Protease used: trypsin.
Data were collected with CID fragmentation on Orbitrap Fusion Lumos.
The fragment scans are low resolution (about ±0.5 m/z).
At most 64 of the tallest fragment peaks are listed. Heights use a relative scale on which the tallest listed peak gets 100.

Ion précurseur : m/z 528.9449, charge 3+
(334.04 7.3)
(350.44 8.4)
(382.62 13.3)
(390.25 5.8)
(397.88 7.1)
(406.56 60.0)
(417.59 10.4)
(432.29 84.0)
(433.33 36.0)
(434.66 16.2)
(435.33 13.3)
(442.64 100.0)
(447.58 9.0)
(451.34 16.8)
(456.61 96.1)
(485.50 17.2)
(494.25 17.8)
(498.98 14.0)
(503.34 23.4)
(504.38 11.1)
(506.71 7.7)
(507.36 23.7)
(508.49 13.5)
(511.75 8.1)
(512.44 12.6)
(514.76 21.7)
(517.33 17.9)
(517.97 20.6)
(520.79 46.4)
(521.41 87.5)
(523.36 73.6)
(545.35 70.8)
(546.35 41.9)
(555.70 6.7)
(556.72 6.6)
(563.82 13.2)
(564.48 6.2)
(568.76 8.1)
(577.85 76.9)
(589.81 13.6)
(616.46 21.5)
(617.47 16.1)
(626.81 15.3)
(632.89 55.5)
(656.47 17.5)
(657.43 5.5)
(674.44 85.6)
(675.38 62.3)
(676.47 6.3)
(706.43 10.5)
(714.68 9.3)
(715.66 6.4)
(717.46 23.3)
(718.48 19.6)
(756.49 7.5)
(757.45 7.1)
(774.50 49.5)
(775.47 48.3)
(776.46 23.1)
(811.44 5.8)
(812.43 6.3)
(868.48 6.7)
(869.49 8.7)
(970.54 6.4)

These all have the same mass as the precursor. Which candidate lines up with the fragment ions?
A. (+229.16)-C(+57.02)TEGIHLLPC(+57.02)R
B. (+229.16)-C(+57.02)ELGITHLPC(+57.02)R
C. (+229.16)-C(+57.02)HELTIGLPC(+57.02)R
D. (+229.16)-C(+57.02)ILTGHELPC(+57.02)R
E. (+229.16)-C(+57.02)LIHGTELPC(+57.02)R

(D)

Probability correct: 99%
Marked peaks: b1 = 390.25, y6++ = 406.56, y3 = 432.29, y7++ = 434.66, b6++ = 456.61, y8++ = 485.50, b2 = 503.34, b7++ = 520.79, precursor-H2O+++ = 523.36, y4 = 545.35, b3 = 616.46, y5 = 674.44, b4 = 717.46, b5-H2O = 756.49, b5 = 774.50, y6 = 811.44, y7 = 868.48